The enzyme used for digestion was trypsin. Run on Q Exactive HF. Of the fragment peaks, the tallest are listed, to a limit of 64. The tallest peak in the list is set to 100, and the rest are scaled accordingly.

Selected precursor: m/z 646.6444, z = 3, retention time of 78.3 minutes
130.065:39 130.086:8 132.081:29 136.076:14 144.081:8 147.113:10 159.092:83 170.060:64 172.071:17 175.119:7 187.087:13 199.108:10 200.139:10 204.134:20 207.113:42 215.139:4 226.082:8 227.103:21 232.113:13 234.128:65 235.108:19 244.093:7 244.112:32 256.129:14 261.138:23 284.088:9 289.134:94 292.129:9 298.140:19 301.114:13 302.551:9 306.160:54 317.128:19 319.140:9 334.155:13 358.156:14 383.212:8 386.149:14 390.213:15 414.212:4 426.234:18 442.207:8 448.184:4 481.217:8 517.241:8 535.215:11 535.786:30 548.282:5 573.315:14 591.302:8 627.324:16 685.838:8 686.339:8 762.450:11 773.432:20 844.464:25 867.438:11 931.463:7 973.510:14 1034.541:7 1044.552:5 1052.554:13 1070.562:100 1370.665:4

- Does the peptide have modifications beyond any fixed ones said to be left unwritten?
  Nope.

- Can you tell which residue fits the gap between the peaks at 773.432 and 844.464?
  The difference is 71.032, which corresponds to alanine (A), residue mass 71.037.

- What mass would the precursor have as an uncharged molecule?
  M = (m/z − 1.00728) × 3 = 1936.911 Da.

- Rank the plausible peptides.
  1. WFSFGNEPEAKPGTWGK [99%]

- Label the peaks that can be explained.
  147.11 y1; 204.13 y2; 390.21 y3; 548.28 y5; 773.43 y7; 844.46 y8; 973.51 y9; 1070.56 y10; 535.79 y10++; 1370.67 y13; 685.84 y13++; 334.16 b2; 130.09 y1-NH3; 627.32 y6-H2O; 1052.55 y10-H2O; 591.30 y11-H2O++; 306.16 a2; 256.13 internal PGT; 292.13 internal SFG; 298.14 internal PEA; 301.11 internal GNE; 319.14 internal FGN; 426.23 internal PEAK; 442.21 internal PGTW; 448.18 internal FGNE; 159.09 immonium W; 686.34 y13++ 13C